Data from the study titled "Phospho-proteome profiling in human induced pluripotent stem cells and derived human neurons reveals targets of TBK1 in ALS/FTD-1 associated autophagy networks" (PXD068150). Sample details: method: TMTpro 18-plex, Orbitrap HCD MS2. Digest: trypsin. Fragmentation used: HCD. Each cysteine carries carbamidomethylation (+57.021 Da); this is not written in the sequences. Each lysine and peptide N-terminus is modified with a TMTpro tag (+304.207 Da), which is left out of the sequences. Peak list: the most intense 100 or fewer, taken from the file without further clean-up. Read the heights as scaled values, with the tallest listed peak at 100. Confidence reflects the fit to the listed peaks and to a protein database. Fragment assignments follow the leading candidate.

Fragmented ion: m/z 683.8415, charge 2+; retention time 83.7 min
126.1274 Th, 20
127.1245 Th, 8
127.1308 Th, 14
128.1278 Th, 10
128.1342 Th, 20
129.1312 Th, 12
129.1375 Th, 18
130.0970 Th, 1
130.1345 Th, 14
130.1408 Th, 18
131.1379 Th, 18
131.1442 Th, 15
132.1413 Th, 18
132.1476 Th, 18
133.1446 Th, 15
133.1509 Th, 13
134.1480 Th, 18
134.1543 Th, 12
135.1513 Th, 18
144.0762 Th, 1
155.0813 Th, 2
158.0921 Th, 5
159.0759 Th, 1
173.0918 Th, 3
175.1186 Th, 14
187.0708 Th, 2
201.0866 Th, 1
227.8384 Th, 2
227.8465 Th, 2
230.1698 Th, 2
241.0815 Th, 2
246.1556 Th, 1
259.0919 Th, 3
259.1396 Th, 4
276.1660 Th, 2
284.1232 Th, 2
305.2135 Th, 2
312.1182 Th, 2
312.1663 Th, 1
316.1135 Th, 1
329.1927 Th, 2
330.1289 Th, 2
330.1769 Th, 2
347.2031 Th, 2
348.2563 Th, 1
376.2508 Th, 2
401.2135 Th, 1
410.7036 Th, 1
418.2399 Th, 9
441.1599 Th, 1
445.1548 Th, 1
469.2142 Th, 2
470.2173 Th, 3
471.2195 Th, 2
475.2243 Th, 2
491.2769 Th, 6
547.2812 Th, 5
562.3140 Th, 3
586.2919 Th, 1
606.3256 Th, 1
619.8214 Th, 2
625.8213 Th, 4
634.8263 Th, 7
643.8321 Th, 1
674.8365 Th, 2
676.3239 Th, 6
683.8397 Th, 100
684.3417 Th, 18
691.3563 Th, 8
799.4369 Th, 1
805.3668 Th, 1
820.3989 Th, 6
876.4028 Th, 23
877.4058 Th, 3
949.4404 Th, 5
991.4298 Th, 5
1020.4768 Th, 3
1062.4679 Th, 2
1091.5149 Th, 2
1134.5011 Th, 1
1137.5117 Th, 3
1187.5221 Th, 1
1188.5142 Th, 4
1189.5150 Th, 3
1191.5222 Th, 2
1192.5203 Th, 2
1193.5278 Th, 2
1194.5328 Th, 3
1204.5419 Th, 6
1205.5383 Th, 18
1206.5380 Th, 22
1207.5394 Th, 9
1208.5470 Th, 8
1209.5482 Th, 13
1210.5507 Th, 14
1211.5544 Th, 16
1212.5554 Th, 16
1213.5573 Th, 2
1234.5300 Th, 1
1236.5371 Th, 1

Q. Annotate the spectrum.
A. y1+ = 175.1186; y2+ = 276.1660; y3+ = 347.2031; y4+ = 418.2399; y5+ = 547.2812; y6+ = 676.3239; y7+ = 805.3668; y8+ = 876.4028; y9+ = 991.4298; b1+ = 376.2508; b2+ = 491.2769; b3+ = 562.3140; b4+ = 691.3563; b5+ = 820.3989; b6+ = 949.4404; b7+ = 1020.4768; b8+ = 1091.5149; y1-NH3+ = 158.0921; y2-NH3+ = 259.1396; y3-H2O+ = 329.1927; y3-NH3+ = 330.1769; y4-NH3+ = 401.2135; a1+ = 348.2563; prec-H2O++ = 674.8365; prec++ = 683.8397; internal-AEE-H2O = 312.1182; internal-DAE = 316.1135; internal-AEE = 330.1289; internal-DAEE = 445.1548; whole tag = 305.2135; reporter = 126.1274; reporter = 127.1245; reporter = 127.1308; reporter = 128.1278; reporter = 128.1342; reporter = 129.1312; reporter = 129.1375; reporter = 130.1345; reporter = 130.1408; reporter = 131.1379; reporter = 131.1442; reporter = 132.1413; reporter = 132.1476; reporter = 133.1446; reporter = 133.1509; reporter = 134.1480; reporter = 134.1543; reporter = 135.1513; prec++ isotope = 684.3417; y8+ isotope = 877.4058

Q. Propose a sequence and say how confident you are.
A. ADAEEEAATR
Assignment confidence: 99%